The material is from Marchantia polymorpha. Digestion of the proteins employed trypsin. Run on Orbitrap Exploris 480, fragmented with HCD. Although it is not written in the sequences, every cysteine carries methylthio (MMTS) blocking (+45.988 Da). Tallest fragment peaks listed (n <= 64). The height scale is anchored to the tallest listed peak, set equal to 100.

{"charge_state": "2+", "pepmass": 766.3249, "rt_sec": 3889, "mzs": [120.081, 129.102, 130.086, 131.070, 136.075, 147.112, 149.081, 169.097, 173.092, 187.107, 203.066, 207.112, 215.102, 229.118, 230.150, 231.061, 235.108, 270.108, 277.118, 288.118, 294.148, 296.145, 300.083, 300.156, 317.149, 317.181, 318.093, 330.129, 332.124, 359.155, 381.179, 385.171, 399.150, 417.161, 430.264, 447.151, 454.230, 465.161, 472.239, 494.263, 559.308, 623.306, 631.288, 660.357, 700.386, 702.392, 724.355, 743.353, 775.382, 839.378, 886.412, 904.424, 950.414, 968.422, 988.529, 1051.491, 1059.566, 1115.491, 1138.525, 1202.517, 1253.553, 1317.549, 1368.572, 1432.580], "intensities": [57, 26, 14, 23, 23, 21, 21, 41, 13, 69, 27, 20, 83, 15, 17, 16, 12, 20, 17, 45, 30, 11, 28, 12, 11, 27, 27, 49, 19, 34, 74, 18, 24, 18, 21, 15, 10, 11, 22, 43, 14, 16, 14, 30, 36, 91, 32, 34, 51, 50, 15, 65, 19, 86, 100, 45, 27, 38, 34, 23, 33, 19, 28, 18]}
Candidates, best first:
1) VDDSFEDTELSM(+15.99)K (prob. 0.99)
Share of listed intensity explained: 67%
Bond coverage: 12 of 12
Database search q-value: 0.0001
Protein: Ig-like domain-containing protein (MARPO_0023s0068, A0A2R6XCJ3)
Location: 697-709
Protein's organism: Marchantia polymorpha
Residues whose order the peaks leave open: none
Fragment ions: y8 (968.422), b2 (215.102), y3 (381.179), a2 (187.107), y8-CH4SO (904.424), imm. F (120.081), y7-CH4SO (775.382), y7 (839.378), b3 (330.129), y9-CH4SO (1051.491), y4 (494.263), y9 (1115.491), y10-CH4SO (1138.525), y11-CH4SO (1253.553), y6 (724.355), y6-CH4SO (660.357), y2 (294.148), int(DDS-H2O) (300.083), y12-CH4SO (1368.572), int(DS) (203.066), y3-CH4SO (317.181), int(DDS) (318.093), y1-H2O (129.102), b4-H2O (399.150), y10 (1202.517), y1 (147.112), y4-CH4SO (430.264), int(SF-CO) (207.112), y8-H2O (950.414), y11 (1317.549), y12 (1432.580), b4 (417.161), y2-CH4SO (230.150), y2-NH3 (277.118), y5 (623.306), int(DD) (231.061), y1-NH3 (130.086), y5-CH4SO (559.308), int(SF) (235.108), int(DDSF) (465.161)